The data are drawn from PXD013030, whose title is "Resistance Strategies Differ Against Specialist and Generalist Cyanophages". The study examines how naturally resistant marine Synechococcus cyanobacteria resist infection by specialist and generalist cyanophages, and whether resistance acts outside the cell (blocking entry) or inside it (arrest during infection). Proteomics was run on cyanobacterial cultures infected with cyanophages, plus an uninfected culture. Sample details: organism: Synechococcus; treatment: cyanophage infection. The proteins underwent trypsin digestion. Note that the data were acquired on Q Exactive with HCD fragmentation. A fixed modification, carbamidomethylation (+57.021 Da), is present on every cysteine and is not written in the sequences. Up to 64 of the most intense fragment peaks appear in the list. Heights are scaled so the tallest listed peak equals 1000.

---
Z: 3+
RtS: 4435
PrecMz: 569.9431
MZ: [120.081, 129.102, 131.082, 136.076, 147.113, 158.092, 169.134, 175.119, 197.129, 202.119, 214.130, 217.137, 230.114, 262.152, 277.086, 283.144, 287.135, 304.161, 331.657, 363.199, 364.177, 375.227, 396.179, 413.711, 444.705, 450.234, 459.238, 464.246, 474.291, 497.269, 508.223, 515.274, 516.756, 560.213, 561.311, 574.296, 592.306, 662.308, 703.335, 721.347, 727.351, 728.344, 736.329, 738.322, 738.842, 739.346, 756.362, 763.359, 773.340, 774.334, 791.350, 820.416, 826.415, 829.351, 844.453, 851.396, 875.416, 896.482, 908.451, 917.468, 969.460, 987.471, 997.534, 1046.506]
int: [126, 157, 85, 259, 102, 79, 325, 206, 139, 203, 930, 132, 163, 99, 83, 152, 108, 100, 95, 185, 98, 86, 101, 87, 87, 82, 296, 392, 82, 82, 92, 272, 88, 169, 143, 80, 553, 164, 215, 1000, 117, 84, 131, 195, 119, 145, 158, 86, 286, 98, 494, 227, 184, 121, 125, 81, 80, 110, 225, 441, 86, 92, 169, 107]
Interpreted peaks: {"158.092": "y1-17", "169.134": "int(PV-28)", "175.119": "y1", "197.129": "int(PV)", "202.119": "int(QT-28)", "214.130": "b2", "230.114": "int(QT)", "262.152": "y2", "277.086": "int(M(+15.99)E)", "331.657": "b5^2+", "363.199": "y3", "396.179": "b6^2+", "444.705": "b7^2+", "450.234": "y8-18^2+", "459.238": "y8^2+", "464.246": "y4", "515.274": "b4", "574.296": "y5-18", "592.306": "y5", "662.308": "b5", "703.335": "y6-18", "721.347": "y6", "727.351": "b6-64", "738.842": "y12-18^2+", "739.346": "y12-18^2+ isotope", "763.359": "a6", "773.340": "b6-18", "791.350": "b6", "820.416": "y7", "917.468": "y8", "969.460": "b8-18", "987.471": "b8", "1046.506": "y9"}
Peptide call: RGW(+15.99)VM(+15.99)EPVEQTTSR
Posterior probability: 0.70
Observed mass: 1706.807 Da